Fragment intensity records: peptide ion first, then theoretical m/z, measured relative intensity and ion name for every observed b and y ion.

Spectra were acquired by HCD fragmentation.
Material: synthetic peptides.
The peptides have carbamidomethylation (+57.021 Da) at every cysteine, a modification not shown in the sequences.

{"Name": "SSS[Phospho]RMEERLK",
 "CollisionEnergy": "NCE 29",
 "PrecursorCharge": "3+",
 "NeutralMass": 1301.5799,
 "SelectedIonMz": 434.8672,
 "m_z": [147.113,175.071,208.653,249.589,273.174,403.215,416.298,481.266,545.341,564.765,608.281,674.383,805.424],
 "rel_int": [350,320,220,120,879,160,310,460,999,579,250,599,300],
 "ann": ["y1","b2","y3²⁺","b4²⁺","y4²⁺","y6²⁺","y3","y7²⁺","y4","y8²⁺","y9²⁺","y5","y6"]}

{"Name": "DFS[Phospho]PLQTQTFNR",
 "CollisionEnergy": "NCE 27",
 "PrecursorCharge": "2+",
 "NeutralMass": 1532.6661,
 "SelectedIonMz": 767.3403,
 "m_z": [175.119,263.103,289.162,430.101,436.230,447.725,537.278,552.793,636.293,640.238,665.337,766.384,768.296,894.443,1007.527,1104.580,1271.578],
 "rel_int": [90,110,100,180,130,80,260,390,60,30,190,749,40,999,140,440,20],
 "ann": ["y1","b2","y2","b3","y3","y7²⁺","y4","y9²⁺","y10²⁺","b5","y5","y6","b6","y7","y8","y9","y10"]}

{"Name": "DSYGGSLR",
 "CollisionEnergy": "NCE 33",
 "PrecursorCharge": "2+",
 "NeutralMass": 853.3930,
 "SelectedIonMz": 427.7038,
 "m_z": [203.066,288.203,375.235,432.257,489.278,652.341,739.373],
 "rel_int": [130,20,30,70,210,999,40],
 "ann": ["b2","y2","y3","y4","y5","y6","y7"]}

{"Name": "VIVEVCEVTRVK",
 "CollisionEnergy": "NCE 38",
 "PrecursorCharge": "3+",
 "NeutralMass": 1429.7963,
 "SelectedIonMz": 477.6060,
 "m_z": [147.113,213.160,246.181,402.282,441.271,446.239,495.774,503.330,560.295,602.398,609.829,731.441,891.472,990.540,1119.583],
 "rel_int": [130,430,40,120,40,310,150,380,100,490,100,579,999,539,270],
 "ann": ["y1","b2","y2","y3","b4","y7²⁺","y8²⁺","y4","y9²⁺","y5","y10²⁺","y6","y7","y8","y9"]}

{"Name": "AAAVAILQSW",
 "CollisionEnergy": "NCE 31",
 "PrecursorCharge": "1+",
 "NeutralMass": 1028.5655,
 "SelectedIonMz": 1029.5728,
 "m_z": [143.081,205.097,214.119,292.129,313.187,384.224,420.188,497.308,533.272,610.392,717.393,738.451,825.483],
 "rel_int": [30,60,130,80,450,999,60,709,40,130,20,40,30],
 "ann": ["b2","y1","b3","y2","b4","b5","y3","b6","y4","b7","y6","b8","b9"]}

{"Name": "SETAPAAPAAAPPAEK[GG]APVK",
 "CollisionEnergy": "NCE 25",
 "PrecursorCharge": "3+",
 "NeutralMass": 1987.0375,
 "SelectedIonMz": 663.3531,
 "m_z": [147.113,217.082,318.130,389.167,525.801,561.319,628.294,680.883,716.401,800.446,835.965,867.421,886.489,938.458,953.541,1050.594,1121.631,1360.758],
 "rel_int": [40,220,140,100,909,40,70,230,40,999,80,70,140,130,190,460,60,40],
 "ann": ["y1","b2","b3","b4","y9²⁺","y10²⁺","b7","y13²⁺","y14²⁺","y16²⁺","y17²⁺","b10","y18²⁺","b11","y8","y9","y10","y13"]}

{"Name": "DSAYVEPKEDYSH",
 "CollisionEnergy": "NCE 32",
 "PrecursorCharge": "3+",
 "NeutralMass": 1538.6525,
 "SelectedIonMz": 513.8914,
 "m_z": [156.077,203.066,243.109,274.103,389.672,406.172,437.167,438.198,502.720,521.199,536.235,552.254,633.786,650.242,669.304,712.820,778.337,875.389,1004.432,1103.500],
 "rel_int": [999,330,140,70,70,120,30,779,60,80,10,290,360,140,270,20,80,589,100,50],
 "ann": ["y1","b2","y2","b3","y6²⁺","y3","b4","y7²⁺","y8²⁺","y4","b5","y9²⁺","y10²⁺","y5","y11²⁺","y12²⁺","y6","y7","y8","y9"]}

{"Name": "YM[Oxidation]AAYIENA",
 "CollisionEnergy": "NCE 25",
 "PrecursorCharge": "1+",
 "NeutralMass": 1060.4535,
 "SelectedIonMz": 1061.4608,
 "m_z": [204.098,311.106,333.140,382.143,446.225,453.180,609.288,616.244,680.325,729.328,751.362,858.370,972.413],
 "rel_int": [50,210,110,400,80,909,270,999,80,819,110,430,200],
 "ann": ["y2","b2","y3","b3","y4","b4","y5","b5","y6","b6","y7","b7","b8"]}

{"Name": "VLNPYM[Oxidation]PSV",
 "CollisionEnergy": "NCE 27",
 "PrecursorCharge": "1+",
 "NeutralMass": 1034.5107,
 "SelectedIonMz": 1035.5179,
 "m_z": [302.171,327.203,424.255,449.206,587.319,709.323,734.354,823.365,831.407,918.439,936.450],
 "rel_int": [80,120,20,240,140,819,999,250,30,40,30],
 "ann": ["y3","b3","b4","y4","b5","y6","b6","y7","b7","b8","y8"]}

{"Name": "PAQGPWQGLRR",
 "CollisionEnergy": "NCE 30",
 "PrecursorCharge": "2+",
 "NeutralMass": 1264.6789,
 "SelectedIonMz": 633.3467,
 "m_z": [169.097,175.119,297.156,354.177,456.762,485.272,549.302,584.820,912.516,969.538,1091.574],
 "rel_int": [240,999,320,90,240,310,430,410,100,190,649],
 "ann": ["b2","y1","b3","b4","y7²⁺","y8²⁺","y9²⁺","y10²⁺","y7","y8","b10"]}

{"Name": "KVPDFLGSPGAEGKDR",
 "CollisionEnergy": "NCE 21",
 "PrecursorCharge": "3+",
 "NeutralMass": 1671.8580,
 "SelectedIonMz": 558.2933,
 "m_z": [175.119,228.171,415.212,458.728,475.262,487.239,543.781,617.315,674.828,675.342,723.355,749.880,772.889,829.416,844.456],
 "rel_int": [10,150,80,10,20,20,20,60,20,10,999,20,100,30,20],
 "ann": ["y1","b2","y8²⁺","y9²⁺","y4","y10²⁺","y11²⁺","y12²⁺","y13²⁺","y6","y14²⁺","b15²⁺","y15²⁺","y8","b8"]}

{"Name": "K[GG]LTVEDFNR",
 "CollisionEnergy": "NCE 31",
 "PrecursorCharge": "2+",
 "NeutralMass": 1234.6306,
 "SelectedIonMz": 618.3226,
 "m_z": [175.119,289.162,356.229,436.230,457.277,551.257,556.345,680.300,779.368,800.415,880.416,993.500],
 "rel_int": [30,20,150,130,90,90,20,200,220,10,999,210],
 "ann": ["y1","y2","b2","y3","b3","y4","b4","y5","y6","b6","y7","y8"]}

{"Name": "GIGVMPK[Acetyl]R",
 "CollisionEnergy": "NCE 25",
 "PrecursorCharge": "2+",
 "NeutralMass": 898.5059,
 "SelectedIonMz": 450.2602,
 "m_z": [171.113,175.119,228.134,287.163,327.203,365.207,421.749,442.277,458.243,573.318,672.386,729.408],
 "rel_int": [190,20,170,100,110,30,10,549,30,749,90,999],
 "ann": ["b2","y1","b3","y4²⁺","b4","y6²⁺","y7²⁺","y3","b5","y4","y5","y6"]}

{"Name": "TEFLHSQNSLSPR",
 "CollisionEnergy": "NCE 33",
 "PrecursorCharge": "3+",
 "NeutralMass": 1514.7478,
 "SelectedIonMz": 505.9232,
 "m_z": [175.119,231.098,272.172,359.204,378.166,472.288,479.225,491.250,513.260,522.741,559.320,569.802,628.309,643.336,673.363,707.857,715.341,801.421,843.400,888.453,957.442,1025.512,1044.474],
 "rel_int": [110,629,200,509,50,330,20,10,999,10,260,170,30,509,230,120,20,150,30,509,20,130,10],
 "ann": ["y1","b2","y2","y3","b3","y4","b8²⁺","b4","y9²⁺","b9²⁺","y5","y10²⁺","b5","y11²⁺","y6","y12²⁺","b6","y7","b7","y8","b8","y9","b9"]}